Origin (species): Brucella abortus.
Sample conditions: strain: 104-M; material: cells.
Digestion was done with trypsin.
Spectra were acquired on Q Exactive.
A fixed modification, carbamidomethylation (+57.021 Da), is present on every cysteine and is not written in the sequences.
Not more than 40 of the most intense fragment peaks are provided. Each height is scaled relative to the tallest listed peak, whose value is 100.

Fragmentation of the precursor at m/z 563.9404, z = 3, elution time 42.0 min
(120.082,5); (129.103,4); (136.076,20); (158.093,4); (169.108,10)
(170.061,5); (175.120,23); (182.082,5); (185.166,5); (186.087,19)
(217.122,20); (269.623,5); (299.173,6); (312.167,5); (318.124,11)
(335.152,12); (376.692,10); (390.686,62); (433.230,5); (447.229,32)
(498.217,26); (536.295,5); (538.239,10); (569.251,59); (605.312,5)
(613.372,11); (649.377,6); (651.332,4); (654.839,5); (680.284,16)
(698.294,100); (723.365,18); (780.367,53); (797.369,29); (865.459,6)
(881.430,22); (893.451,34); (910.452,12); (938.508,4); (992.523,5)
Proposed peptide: DEHRLELVEAYCR
P(correct): 0.99
Modified residues: only the fixed ones
Molecular formula: C71H112N22O24S
Mass error: +3.1 ppm
Intensity explained: 79%
Protein: Aconitate hydratase (acnA, Q57FS8)
Position in protein: 335-347
Taxon: Brucella abortus
Observed mass: 1688.799 Da
Peak assignments: 698.294 (y5), 390.686 (b6++), 569.251 (y4), 780.367 (b6), 893.451 (b7), 447.229 (b7++), 797.369 (y6), 498.217 (y3), 175.120 (y1), 136.076 (imm(Y)), 723.365 (y11++), 680.284 (y5-H2O), 910.452 (y7), 335.152 (y2), 318.124 (y2-NH3), 538.239 (b4), 865.459 (a7), 654.839 (y10++), 536.295 (int EHRL), 269.623 (b4++), 992.523 (b8), 158.093 (y1-NH3), 651.332 (b5)